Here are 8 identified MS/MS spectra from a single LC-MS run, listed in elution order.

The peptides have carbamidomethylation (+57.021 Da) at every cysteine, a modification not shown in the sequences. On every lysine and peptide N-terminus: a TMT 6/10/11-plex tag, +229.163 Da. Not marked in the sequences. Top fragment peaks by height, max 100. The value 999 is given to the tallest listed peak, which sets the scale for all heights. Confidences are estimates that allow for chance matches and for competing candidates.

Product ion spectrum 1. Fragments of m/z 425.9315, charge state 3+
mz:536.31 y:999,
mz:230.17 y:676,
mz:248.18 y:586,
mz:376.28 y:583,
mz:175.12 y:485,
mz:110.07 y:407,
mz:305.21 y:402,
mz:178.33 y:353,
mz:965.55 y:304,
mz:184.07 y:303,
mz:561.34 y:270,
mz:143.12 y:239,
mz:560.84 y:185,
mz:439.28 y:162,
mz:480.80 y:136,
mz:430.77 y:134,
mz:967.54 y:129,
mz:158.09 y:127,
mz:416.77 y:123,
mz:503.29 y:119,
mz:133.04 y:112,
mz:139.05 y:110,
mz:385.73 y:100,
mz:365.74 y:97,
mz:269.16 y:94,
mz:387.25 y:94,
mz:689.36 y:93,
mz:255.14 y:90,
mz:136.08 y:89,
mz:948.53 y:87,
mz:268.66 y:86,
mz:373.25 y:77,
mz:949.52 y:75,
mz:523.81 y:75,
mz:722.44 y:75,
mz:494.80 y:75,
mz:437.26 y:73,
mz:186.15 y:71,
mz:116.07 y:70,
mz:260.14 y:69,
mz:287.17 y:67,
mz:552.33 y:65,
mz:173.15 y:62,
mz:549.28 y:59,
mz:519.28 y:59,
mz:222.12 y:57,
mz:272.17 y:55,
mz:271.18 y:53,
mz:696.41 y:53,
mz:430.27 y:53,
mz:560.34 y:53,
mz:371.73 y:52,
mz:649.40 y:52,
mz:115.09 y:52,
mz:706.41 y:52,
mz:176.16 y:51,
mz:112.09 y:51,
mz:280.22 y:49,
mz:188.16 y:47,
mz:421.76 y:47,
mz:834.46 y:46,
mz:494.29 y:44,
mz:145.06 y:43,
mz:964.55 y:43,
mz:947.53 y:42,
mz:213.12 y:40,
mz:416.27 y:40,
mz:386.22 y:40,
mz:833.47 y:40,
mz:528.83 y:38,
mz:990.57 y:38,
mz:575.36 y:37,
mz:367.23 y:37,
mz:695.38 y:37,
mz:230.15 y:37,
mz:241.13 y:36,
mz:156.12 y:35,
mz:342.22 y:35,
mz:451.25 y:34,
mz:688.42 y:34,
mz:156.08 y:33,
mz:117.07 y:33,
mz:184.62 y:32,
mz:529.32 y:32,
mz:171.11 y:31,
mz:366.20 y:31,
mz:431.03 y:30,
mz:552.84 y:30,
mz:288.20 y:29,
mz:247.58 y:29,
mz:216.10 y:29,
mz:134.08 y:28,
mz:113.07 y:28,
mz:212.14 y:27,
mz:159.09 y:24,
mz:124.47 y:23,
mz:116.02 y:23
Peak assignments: y1 +R at 175.12 | y2 +L at 288.20 | y3 +Q at 416.27 | y4 +S at 503.29 | y6 +GE at 689.36 | b3^2 +KGE at 387.25 | b4^2 +S at 430.77 | b5^2 +Q at 494.80 | y1-NH3 at 158.09 | y2-NH3 at 271.18 | b4-H2O^2 at 421.76 | imm R-NH3 at 112.09 | intact tag at 230.17
Possible identities:
1. KGESQLR: 90%
PTMs: only the fixed ones
Cleavages seen: 5 of 6
Protein match: Titin (TTN, Q8WZ42)
Location: 15688-15694
Order not shown by the fragments: G2-E3

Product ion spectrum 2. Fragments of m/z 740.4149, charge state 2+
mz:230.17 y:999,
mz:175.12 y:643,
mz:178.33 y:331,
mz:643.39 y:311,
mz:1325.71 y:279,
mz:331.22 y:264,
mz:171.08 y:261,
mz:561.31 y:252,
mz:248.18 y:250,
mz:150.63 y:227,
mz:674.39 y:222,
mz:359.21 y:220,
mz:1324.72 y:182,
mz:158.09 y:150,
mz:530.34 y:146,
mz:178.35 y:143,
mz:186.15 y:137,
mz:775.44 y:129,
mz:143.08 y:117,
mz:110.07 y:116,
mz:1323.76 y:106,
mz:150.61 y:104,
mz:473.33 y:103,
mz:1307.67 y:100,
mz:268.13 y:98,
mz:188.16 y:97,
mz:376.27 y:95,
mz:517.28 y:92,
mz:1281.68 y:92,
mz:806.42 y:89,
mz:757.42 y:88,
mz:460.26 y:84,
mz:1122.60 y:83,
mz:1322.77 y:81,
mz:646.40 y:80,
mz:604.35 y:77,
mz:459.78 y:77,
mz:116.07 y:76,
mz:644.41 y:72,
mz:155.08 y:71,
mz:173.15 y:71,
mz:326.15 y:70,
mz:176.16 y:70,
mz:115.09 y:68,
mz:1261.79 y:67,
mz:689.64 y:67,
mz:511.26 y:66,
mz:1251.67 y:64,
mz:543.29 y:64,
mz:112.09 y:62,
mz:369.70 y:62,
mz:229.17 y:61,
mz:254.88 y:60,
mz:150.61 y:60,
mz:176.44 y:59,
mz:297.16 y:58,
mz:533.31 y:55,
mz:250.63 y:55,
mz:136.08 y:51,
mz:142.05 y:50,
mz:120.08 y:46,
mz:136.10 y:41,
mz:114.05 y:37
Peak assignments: y1 +R at 175.12 | y5 at 604.35 | b1 +E at 359.21 | b2 +T at 460.26 | b3 +T at 561.31 | b4 +L at 674.39 | b5 +T at 775.44 | y1-NH3 at 158.09 | b3-H2O at 543.29 | b5-H2O at 757.42 | a1 at 331.22 | imm R-NH3 at 112.09 | intact tag at 230.17
Possible identities:
1. ETTLTTSTQIR: 99%
PTMs: only the fixed ones
Cleavages seen: 7 of 10
Protein match: Titin (TTN, Q8WZ42)
Location: 361-371
Order not shown by the fragments: S7-I10

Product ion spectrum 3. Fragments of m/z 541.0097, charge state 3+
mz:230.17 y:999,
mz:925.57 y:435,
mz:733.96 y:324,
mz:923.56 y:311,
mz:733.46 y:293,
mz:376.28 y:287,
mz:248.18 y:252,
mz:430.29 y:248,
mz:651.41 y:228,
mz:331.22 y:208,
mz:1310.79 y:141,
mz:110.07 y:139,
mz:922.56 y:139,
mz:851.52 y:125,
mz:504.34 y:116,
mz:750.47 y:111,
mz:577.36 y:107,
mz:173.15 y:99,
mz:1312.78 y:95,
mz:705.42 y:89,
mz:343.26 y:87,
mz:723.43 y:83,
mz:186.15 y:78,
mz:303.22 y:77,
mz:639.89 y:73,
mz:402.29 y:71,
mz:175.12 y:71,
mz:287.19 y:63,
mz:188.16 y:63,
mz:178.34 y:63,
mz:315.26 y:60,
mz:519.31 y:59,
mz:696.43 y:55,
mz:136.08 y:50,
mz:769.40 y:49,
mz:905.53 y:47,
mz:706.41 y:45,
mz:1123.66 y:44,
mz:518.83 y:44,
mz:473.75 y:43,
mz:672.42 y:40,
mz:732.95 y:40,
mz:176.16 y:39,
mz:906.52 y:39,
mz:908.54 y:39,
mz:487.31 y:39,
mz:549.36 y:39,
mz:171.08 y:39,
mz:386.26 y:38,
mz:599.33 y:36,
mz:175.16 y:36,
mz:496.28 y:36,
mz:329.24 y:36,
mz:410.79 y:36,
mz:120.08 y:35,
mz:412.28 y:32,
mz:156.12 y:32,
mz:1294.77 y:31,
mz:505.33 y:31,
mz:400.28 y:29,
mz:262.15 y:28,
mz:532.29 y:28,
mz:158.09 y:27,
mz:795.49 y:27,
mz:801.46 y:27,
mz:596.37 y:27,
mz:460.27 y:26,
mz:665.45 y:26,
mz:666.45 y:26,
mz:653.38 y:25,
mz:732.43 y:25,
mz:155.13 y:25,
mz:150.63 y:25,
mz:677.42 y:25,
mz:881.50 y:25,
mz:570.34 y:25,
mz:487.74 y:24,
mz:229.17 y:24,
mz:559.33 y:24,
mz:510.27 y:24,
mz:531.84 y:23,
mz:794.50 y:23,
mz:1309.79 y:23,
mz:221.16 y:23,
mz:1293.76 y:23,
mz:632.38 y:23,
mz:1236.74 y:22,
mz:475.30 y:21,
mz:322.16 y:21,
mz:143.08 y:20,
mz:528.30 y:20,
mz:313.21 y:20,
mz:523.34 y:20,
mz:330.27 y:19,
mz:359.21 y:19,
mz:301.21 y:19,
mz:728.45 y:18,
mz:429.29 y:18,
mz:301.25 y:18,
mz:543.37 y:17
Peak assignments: y1 +K at 376.28 | y3^2 +SK at 410.79 | y4^2 +E at 475.30 | y6^2 +LE at 596.37 | y7^2 +S at 639.89 | b1 +L at 343.26 | b2 +S at 430.29 | b3 +L at 543.37 | b4 +E at 672.42 | b5 +E at 801.46 | b2-H2O at 412.28 | a1 at 315.26 | a2 at 402.29 | intact tag at 230.17
Possible identities:
1. LSLEESKK: 90%
PTMs: only the fixed ones
Cleavages seen: 6 of 7
Protein match: Nebulin (NEB, P20929)
Location: 2030-2037
Order not shown by the fragments: S6-K7

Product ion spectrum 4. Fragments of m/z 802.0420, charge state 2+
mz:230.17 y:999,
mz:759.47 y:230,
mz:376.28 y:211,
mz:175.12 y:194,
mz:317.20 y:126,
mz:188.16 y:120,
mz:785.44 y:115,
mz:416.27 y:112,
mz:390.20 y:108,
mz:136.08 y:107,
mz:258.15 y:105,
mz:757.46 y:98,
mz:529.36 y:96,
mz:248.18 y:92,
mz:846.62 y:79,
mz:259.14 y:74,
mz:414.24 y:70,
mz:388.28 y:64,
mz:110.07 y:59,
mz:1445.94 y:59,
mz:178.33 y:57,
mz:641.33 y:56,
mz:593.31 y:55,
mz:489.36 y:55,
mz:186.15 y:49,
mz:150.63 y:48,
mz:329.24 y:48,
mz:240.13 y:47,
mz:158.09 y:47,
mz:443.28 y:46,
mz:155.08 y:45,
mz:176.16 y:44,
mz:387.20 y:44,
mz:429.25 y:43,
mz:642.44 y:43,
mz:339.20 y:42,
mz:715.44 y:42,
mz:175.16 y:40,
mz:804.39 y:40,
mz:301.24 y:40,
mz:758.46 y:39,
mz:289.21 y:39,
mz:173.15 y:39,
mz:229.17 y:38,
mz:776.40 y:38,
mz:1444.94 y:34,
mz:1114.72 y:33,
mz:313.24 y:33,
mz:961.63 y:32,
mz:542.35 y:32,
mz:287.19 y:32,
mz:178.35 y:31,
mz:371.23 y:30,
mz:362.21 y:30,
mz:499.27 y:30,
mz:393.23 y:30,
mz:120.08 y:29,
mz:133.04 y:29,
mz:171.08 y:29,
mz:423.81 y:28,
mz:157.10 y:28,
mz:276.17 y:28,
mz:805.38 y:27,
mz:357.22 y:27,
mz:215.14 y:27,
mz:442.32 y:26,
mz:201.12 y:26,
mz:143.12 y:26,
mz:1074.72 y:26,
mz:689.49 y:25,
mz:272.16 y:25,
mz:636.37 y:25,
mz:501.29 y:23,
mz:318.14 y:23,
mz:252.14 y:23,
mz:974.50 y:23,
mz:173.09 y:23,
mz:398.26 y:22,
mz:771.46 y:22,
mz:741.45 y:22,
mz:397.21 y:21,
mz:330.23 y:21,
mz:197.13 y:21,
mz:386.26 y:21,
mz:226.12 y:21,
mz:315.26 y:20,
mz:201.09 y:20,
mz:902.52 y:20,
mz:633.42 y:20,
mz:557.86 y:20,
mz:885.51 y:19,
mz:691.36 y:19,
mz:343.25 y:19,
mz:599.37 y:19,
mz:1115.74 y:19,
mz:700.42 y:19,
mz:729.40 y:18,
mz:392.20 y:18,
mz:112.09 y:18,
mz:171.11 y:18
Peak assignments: y1 +K at 376.28 | y2 +I at 489.36 | y3 +K at 846.62 | y4 +D at 961.63 | y5 +L at 1074.72 | b1 +S at 317.20 | b2 +V at 416.27 | b3 +L at 529.36 | b4 +L at 642.44 | b5 +D at 757.46 | b6 +K at 1114.72 | b6^2 at 557.86 | b2-H2O at 398.26 | a1 at 289.21 | a2 at 388.28 | intact tag at 230.17
Possible identities:
1. SVLLDKIK: 99%
PTMs: only the fixed ones
Cleavages seen: 7 of 7
Protein match: Collagen alpha-3(VI) chain (COL6A3, P12111)
Location: 2467-2474
Order not shown by the fragments: none
Probably mixed in: CPPGYIGLSCQDCAPGYTR/3 at m/z 801.03, with y1 at 175.12 | y2 at 276.17 | y5 at 593.31 | b4 at 641.33 | b5 at 804.39 | b7 at 974.50

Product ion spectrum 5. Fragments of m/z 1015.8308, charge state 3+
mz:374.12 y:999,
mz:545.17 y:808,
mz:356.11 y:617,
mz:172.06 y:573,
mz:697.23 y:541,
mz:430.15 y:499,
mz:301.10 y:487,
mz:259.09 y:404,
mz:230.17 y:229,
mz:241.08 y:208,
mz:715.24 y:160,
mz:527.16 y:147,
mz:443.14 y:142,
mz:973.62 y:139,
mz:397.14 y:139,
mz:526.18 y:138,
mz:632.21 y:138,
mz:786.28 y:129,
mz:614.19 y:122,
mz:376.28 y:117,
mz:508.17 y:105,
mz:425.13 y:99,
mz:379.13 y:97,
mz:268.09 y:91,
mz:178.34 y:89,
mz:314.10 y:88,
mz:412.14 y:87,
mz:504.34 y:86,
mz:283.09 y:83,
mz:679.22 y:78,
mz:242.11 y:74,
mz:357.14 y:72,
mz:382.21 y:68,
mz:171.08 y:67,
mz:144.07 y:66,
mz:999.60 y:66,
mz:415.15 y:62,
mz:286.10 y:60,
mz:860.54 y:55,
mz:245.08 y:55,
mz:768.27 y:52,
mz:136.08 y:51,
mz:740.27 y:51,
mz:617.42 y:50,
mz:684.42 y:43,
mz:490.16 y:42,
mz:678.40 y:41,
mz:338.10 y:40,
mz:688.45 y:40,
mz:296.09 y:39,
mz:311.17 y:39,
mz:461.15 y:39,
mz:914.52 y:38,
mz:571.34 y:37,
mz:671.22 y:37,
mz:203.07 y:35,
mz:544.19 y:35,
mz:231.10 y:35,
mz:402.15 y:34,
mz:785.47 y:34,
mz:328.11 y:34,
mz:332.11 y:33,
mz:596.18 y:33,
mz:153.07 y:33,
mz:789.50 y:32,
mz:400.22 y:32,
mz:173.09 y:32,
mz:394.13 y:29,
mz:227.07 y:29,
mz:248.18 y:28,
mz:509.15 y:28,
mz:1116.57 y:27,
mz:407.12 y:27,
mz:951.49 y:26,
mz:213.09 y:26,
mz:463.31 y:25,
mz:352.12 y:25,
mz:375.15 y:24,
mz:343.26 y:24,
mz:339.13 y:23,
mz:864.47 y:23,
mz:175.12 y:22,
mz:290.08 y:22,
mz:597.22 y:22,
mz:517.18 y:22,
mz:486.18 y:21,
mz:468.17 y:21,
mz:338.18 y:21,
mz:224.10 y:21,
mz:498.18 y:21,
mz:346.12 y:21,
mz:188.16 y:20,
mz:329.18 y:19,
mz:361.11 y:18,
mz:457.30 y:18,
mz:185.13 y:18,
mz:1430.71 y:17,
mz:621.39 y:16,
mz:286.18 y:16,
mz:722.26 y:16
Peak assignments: y1 +K at 376.28 | y2 +S at 463.31 | y5 +GGT at 678.40 | y7 +GE at 864.47 | y8 +S at 951.49 | b1 +I at 343.26 | b2 +N at 457.30 | b3 +N at 571.34 | b4 +L at 684.42 | b5 +T at 785.47 | b6 +E at 914.52 | b8 +SD at 1116.57 | b11 +QGE at 1430.71 | imm Y at 136.08 | intact tag at 230.17
Possible identities:
1. INNLTESDQGEYVCEISGEGGTSK: 90%
PTMs: only the fixed ones
Cleavages seen: 13 of 23
Protein match: Titin (TTN, Q8WZ42)
Location: 33705-33728
Order not shown by the fragments: S7-D8, Q9-E11, Y12-I16, G18-E19, G20-T22

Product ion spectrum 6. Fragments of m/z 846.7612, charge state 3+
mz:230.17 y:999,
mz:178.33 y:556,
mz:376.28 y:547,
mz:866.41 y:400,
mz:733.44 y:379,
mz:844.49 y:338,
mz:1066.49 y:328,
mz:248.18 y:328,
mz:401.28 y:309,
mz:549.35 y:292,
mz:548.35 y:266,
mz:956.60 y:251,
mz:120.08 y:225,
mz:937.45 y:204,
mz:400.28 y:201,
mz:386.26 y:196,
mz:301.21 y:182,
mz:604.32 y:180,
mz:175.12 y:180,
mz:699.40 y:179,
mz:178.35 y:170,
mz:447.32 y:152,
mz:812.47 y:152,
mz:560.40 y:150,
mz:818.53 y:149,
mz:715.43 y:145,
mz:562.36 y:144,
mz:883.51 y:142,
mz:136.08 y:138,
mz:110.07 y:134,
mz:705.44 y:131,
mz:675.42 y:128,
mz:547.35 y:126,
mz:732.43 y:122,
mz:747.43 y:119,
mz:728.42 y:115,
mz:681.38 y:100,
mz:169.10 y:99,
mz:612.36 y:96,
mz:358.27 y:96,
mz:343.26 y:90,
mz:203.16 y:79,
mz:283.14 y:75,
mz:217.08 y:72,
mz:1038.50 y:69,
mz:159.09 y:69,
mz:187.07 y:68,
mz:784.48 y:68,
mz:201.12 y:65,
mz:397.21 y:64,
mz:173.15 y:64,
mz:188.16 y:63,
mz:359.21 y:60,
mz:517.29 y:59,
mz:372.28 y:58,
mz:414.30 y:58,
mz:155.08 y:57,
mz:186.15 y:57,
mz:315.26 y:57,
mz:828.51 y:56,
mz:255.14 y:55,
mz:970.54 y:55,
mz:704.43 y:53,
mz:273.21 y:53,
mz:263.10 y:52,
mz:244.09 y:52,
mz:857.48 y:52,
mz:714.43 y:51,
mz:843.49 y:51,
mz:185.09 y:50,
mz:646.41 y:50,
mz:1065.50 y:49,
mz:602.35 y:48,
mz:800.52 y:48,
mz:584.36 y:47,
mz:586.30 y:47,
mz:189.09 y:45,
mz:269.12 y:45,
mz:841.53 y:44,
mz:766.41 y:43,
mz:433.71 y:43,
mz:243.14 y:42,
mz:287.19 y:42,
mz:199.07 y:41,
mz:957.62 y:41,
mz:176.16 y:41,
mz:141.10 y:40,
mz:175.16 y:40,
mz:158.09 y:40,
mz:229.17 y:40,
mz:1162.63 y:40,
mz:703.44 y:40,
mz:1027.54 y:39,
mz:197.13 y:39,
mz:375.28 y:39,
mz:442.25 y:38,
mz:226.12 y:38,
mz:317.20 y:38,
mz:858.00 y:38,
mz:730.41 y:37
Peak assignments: y1 +K at 376.28 | y2 +W at 562.36 | y4 +GQ at 747.43 | y5 +P at 844.49 | b1 +E at 359.21 | b3 +SA at 517.29 | b4 +S at 604.32 | b6 +FD at 866.41 | b7 +A at 937.45 | b8 +E at 1066.49 | y1-H2O at 358.27 | y4-NH3 at 730.41 | b4-H2O at 586.30 | a8 at 1038.50 | internal PGQ at 283.14 | internal ADIP at 397.21 | imm F at 120.08 | imm W at 159.09 | intact tag at 230.17
Possible identities:
1. ESASFDAEISEADIPGQWK: 99%
PTMs: only the fixed ones
Cleavages seen: 10 of 18
Protein match: Titin (TTN, Q8WZ42)
Location: 12339-12357
Order not shown by the fragments: S2-A3, F5-D6, I9-I14, G16-Q17
Probably mixed in: GVPESLASGEGAGAGLPALDLAK/3 at m/z 846.81, with b2 at 386.26 | y2 at 447.32 | y3 at 560.40 | b4 at 612.36 | y4 at 675.42 | b5 at 699.40 | b6 at 812.47 | b7 at 883.51 | y7 at 956.60

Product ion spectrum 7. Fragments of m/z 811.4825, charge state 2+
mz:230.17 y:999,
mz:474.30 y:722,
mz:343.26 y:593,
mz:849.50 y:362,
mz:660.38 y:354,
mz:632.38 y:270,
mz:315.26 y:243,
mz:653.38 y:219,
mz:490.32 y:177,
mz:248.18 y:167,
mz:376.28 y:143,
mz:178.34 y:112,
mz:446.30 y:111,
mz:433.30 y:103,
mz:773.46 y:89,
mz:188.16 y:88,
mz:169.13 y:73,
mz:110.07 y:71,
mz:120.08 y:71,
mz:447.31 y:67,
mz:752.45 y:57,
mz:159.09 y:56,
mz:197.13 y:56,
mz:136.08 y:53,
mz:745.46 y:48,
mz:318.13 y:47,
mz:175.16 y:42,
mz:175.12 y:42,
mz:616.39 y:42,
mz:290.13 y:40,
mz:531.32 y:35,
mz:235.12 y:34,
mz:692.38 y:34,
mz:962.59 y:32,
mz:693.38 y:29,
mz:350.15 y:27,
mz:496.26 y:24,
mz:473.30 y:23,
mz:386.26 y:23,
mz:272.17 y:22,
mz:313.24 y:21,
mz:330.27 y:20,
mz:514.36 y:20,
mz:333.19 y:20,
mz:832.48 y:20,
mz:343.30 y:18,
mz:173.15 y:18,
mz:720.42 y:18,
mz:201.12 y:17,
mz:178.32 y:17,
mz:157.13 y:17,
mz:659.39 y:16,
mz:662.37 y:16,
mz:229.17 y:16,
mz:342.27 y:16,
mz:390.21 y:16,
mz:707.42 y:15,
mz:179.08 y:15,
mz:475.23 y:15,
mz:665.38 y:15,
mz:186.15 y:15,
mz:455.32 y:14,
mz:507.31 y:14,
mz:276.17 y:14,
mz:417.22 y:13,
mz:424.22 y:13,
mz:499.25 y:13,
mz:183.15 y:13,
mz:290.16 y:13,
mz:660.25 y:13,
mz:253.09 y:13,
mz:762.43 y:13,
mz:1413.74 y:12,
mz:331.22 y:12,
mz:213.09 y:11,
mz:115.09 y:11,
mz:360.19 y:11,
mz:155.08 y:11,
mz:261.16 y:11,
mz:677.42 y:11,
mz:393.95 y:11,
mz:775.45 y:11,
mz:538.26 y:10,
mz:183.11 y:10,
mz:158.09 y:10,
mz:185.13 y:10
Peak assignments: y1 +K at 376.28 | y2 +G at 433.30 | y3 +G at 490.32 | y4 +Y at 653.38 | y5 +V at 752.45 | y6 +P at 849.50 | y7 +I at 962.59 | b1 +L at 343.26 | b2 +M at 474.30 | b3 +W at 660.38 | b4 +I at 773.46 | y6-NH3 at 832.48 | a1 at 315.26 | a2 at 446.30 | a3 at 632.38 | a4 at 745.46 | internal PV-CO at 169.13 | internal PV at 197.13 | internal MW-CO at 290.13 | internal MW at 318.13 | internal PVY at 360.19 | imm Y at 136.08 | imm W at 159.09 | intact tag at 230.17
Possible identities:
1. LMWIPVYGGK: 99%
PTMs: only the fixed ones
Cleavages seen: 9 of 9
Protein match: Collagen alpha-1(XIV) chain (COL14A1, Q05707)
Location: 656-665
Order not shown by the fragments: none

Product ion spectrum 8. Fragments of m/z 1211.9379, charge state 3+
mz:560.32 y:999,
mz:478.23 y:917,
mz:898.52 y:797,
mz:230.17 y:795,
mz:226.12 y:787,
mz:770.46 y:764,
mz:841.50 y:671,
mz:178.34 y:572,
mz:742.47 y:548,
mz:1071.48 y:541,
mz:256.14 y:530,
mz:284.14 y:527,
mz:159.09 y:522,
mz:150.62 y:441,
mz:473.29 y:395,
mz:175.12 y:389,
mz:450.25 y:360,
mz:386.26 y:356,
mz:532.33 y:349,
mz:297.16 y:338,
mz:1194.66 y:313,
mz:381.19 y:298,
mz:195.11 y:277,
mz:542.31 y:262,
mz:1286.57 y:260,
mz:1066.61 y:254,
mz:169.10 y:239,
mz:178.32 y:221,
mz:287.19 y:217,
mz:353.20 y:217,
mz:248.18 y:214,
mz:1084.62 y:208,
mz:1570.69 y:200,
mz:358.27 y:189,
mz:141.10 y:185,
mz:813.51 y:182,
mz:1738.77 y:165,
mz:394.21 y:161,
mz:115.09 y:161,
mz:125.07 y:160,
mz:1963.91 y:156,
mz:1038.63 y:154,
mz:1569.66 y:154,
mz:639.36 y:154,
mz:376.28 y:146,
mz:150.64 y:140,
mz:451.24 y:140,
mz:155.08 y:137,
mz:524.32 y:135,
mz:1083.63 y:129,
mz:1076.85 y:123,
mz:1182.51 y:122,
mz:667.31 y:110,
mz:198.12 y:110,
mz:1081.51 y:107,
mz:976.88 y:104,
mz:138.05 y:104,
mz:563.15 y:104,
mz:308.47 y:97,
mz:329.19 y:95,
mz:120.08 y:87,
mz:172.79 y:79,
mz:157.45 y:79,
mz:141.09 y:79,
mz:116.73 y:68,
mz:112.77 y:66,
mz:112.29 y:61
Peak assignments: y1 +R at 175.12 | y4 +SSE at 478.23 | y9 at 1071.48 | y11 +SQ at 1286.57 | b1 +G at 287.19 | b2 +V at 386.26 | b3 +S at 473.29 | b4 +S at 560.32 | b6 +PI at 770.46 | b7 +A at 841.50 | b8 +G at 898.52 | b10 +PA at 1066.61 | b11 +Q at 1194.66 | y10-NH3 at 1182.51 | b4-H2O at 542.31 | a2 at 358.27 | a4 at 532.33 | a6 at 742.47 | a7 at 813.51 | internal PA-CO at 141.10 | internal GP at 155.08 | internal PA at 169.10 | internal PP at 195.11 | internal QP-CO at 198.12 | internal QP at 226.12 | internal PW-CO at 256.14 | internal PW at 284.14 | internal PAQ at 297.16 | internal PPW at 381.19 | internal PAQP at 394.21 | imm F at 120.08 | imm W at 159.09 | intact tag at 230.17
Possible identities:
1. GVSSPIAGPAQPPPWPQPAPWSQPAFYDSSER: 90%
PTMs: only the fixed ones
Cleavages seen: 13 of 31
Protein match: Synaptopodin-2 (SYNPO2, Q9UMS6)
Location: 635-666
Order not shown by the fragments: P5-I6, P9-A10, P12-W21, S22-Q23, P24-D28, S29-E31

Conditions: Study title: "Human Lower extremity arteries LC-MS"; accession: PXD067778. Derived from Homo sapiens. Sample conditions: material: lower extremity artery. Proteolysis: trypsin. Spectra were recorded on TripleTOF 5600 using HCD fragmentation.